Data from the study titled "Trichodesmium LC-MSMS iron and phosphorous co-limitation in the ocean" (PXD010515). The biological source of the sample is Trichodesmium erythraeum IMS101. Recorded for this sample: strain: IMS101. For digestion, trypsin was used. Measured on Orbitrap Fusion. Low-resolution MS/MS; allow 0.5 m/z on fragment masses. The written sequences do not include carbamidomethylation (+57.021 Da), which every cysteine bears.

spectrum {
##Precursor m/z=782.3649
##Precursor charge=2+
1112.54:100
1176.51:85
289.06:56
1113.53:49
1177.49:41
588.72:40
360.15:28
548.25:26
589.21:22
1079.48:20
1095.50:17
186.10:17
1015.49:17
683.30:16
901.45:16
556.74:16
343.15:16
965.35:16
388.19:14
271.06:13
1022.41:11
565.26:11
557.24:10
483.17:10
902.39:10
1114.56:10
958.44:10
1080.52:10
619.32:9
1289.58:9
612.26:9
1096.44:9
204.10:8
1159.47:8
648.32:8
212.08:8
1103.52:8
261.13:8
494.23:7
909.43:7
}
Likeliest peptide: SSNVPGGPGQAM(ox)NFGK
Conf.: high
Alternative assignments: none close
Intensity explained: 51%
Bonds covered: 8 of 15
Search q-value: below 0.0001
Protein's organism: Trichodesmium erythraeum
Neutral mass: 1562.715 Da
Residues whose order the peaks leave open: S1-N3, P8-Q10, M12-F14, G15-K16
Peak identities: 204.10 = y2, 612.26 = y5, 683.30 = y6, 965.35 = y9, 483.17 = y9^2, 1022.41 = y10, 1079.48 = y11, 1176.51 = y12, 588.72 = y12^2, 289.06 = b3, 388.19 = b4, 186.10 = y2-18, 1159.47 = y12-17, 271.06 = b3-18, 261.13 = a3, 360.15 = a4, 1080.52 = y11 iso1, 1177.49 = y12 iso1